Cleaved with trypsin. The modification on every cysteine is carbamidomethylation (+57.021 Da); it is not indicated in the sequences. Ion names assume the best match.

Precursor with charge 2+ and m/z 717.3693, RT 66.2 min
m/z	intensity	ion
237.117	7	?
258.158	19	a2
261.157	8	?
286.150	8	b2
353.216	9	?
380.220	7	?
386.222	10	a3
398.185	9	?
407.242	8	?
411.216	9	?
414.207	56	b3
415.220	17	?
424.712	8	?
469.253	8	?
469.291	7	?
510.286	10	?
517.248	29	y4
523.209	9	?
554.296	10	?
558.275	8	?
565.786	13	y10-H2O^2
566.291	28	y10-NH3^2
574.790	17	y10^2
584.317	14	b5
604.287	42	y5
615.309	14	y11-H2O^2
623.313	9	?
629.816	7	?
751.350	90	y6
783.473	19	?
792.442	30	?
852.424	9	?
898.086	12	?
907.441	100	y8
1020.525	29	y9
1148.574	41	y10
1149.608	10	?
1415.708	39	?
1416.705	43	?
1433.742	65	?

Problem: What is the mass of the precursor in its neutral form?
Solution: 1432.724 Da, which is the difference m/z − 1.00728 multiplied by 2.

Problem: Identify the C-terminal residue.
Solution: The residue is arginine (R).

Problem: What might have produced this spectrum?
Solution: WVQLGVFSPMNR, 99%

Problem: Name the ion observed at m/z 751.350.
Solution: The m/z 751.350 peak is y6, meaning the last 6 residues (FSPMNR), charge 1+.